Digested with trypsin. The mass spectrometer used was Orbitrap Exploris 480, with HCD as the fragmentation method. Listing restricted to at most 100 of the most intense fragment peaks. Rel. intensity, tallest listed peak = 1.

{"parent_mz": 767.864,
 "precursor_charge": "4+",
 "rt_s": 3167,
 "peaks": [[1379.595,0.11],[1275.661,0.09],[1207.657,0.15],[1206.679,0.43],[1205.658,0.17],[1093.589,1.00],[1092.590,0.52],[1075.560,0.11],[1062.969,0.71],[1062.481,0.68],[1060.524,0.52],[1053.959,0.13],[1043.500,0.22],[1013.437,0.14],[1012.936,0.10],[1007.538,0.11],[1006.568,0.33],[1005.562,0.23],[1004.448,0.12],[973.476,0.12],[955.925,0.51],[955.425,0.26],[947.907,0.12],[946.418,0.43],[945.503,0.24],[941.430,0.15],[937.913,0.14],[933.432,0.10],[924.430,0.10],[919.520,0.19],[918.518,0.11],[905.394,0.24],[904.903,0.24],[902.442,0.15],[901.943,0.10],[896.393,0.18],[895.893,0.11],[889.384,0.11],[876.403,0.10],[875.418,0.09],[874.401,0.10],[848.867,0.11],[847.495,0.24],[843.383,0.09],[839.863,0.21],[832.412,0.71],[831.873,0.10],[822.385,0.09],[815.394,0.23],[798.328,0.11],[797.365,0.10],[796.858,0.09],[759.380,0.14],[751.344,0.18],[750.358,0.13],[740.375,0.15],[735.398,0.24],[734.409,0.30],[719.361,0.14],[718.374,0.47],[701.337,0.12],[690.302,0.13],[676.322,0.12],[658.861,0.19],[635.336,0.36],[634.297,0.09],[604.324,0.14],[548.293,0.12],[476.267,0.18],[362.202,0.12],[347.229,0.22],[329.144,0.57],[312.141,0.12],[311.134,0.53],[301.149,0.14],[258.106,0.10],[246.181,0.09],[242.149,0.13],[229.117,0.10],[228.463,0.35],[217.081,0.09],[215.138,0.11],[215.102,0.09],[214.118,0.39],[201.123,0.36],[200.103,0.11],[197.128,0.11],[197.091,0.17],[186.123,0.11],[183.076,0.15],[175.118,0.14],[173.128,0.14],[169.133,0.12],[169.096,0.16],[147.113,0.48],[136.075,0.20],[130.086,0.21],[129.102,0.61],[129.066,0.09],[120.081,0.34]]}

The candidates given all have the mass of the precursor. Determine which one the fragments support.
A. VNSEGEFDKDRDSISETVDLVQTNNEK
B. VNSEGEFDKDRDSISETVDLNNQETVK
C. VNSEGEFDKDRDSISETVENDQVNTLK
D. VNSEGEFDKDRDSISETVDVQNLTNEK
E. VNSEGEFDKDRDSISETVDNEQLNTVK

B

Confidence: very high
Fragment ions: 120.081 is F immonium; 129.102 is y1-H2O; 130.086 is y1-NH3; 147.113 is y1; 186.123 is a2; 197.091 is b2-NH3; 214.118 is b2; 246.181 is y2; 301.149 is b3; 347.229 is y3; 476.267 is y4; 604.324 is y5; 701.337 is y6-NH3; 718.374 is y6; 796.858 is b14^2+; 797.365 is b14^2+ M+1; 815.394 is y7-NH3; 822.385 is b22^3+; 831.873 is b15-NH3^2+; 832.412 is y7; 895.893 is b16-H2O^2+; 896.393 is b16-NH3^2+; 904.903 is b16^2+; 945.503 is y8; 946.418 is b17-H2O^2+; 955.425 is b17^2+; 955.925 is b17^2+ M+1; 1043.500 is y9-NH3; 1053.959 is b19-NH3^2+; 1060.524 is y9; 1062.481 is b19^2+